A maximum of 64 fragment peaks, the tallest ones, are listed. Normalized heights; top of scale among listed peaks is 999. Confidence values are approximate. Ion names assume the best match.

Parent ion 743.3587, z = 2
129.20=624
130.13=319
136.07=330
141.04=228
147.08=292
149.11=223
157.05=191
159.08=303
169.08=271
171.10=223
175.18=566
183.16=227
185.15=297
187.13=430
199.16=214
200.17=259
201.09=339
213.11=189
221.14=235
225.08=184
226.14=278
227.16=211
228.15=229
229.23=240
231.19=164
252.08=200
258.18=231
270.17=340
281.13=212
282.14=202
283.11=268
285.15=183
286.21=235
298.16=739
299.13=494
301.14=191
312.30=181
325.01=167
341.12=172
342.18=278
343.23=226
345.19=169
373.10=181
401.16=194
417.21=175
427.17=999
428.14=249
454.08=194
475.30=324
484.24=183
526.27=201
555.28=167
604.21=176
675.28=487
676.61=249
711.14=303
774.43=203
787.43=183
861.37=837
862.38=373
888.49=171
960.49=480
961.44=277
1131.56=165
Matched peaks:
y1 +R	175.18
y2 +H	312.30
y3 +Y	475.30
y4 +E	604.21
y5 +A	675.28
y6 +V	774.43
y7 +S	861.37
y8 +V	960.49
b2 +[Dehydrated]-EW	298.16
b3 +E	427.17
b4 +V	526.27
y1-H2O	157.05
a2	270.17
imm(Y)	136.07
imm(W)	159.08
b3 M+1	428.14
y7 M+1	862.38
y8 M+1	961.44
Top candidate: [Dehydrated]-EWEVVSVAEYHR 99%
Modifications: dehydration on the N-terminus | Chemical formula: C68H96N18O20 | Calculated mass: 1484.7048 Da | Mass error: -1.3 ppm | Share of listed intensity explained: 40% | Bonds covered: 10 of 11 | Protein: Oxidation resistance protein 1 (Oxr1, Q4KMM3) | Residues the ladder does not order: E1-W2

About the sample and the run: Sampled organism(s): Mus musculus. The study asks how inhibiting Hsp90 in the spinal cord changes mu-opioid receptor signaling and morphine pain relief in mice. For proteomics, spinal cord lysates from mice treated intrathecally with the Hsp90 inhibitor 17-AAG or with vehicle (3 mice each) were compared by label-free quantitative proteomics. Recorded for this sample: material: spinal cord lysate; extract: SDS-PAGE gel slice, in-gel trypsin digest. Instrument = Orbitrap Fusion Lumos. Fragment tolerance: 0.5 m/z.